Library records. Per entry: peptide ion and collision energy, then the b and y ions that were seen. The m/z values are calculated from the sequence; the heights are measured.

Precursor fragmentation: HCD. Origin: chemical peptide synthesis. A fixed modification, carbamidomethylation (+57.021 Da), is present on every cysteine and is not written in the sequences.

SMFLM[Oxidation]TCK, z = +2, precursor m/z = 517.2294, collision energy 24
147.1128	3	y1
219.0798	36	b2
307.1435	3	y2
366.1482	14	b3
408.1911	48	y3
473.7134	6	y7++
479.2323	2	b4
555.2265	22	y4
668.3106	36	y5
815.3790	100	y6
946.4195	1	y7

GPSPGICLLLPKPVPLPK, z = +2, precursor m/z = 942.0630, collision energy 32
147.1128	6	y1
155.0815	22	b2
242.1135	15	b3
244.1656	100	y2
339.1663	5	b4
357.2496	4	y3
396.1878	6	b5
454.3024	62	y4
509.2718	15	b6
553.3708	2	y5
650.4236	37	y6
669.3025	7	b7
687.9307	5	y12++
744.4727	3	y13++
763.9418	1	b15++
772.9835	3	y14++
778.5186	5	y7
782.3865	10	b8
821.5098	58	y15++
865.0259	3	y16++
875.5713	98	y8
895.4706	16	b9
913.5522	2	y17++
988.6553	43	y9
1008.5547	21	b10
1101.7394	29	y10
1214.8235	17	y11
1374.8541	40	y12
1429.8236	7	b14
1487.9382	4	y13
1544.9597	6	y14
1639.9604	7	b16
1642.0125	6	y15
1729.0444	6	y16

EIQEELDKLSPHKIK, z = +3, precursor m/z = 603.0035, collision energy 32
147.1128	28	y1
243.1339	19	b2
260.1969	20	y2
263.1790	3	y4++
311.7054	19	y5++
355.2214	6	y6++
371.1925	8	b3
388.2918	16	y3
475.8109	22	y8++
500.2351	3	b4
525.3508	14	y4
533.3244	22	y9++
589.8664	29	y10++
622.4035	58	y5
654.3877	51	y11++
709.4355	39	y6
718.9090	100	y12++
782.9383	99	y13++
822.5196	16	y7
830.9489	8	b14++
950.6146	10	y8
1065.6415	8	y9

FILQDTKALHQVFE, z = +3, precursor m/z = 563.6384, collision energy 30
148.0604	50	y1
261.1598	67	b2
295.1288	53	y2
374.2438	6	b3
394.1973	6	y3
522.2559	11	y4
536.7929	11	y9++
584.3297	12	b10++
648.3589	22	b11++
658.3357	16	y11++
659.3148	14	y5
697.8932	19	b12++
714.8777	100	y12++
771.4274	25	b13++
1072.5786	6	y9
1187.6055	16	y10

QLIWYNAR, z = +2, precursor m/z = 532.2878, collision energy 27
175.1190	2	y1
242.1499	25	b2
246.1561	3	y2
355.1745	13	y5++
355.2340	13	b3
360.1990	17	y3
411.7165	7	y6++
709.3416	100	y5
822.4257	71	y6
935.5098	5	y7

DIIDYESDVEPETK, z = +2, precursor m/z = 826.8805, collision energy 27
147.1128	3	y1
229.1183	92	b2
248.1605	13	y2
342.2024	18	b3
377.2031	2	y3
457.2293	30	b4
474.2558	100	y4
598.7695	6	y10++
603.2985	22	y5
620.2926	10	b5
702.3668	13	y6
712.8250	7	y12++
749.3352	7	b6
817.3938	15	y7
836.3672	2	b7
904.4258	53	y8
951.3942	6	b8
1033.4684	44	y9
1050.4626	5	b9
1179.5052	4	b10
1196.5317	32	y10
1311.5587	65	y11
1424.6427	16	y12

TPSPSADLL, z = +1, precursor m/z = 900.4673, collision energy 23
199.1077	4	b2
286.1397	2	b3
383.1925	2	b4
470.2245	9	b5
541.2617	22	b6
615.3348	100	y6
656.2886	53	b7
702.3668	44	y7
769.3727	77	b8
799.4196	11	y8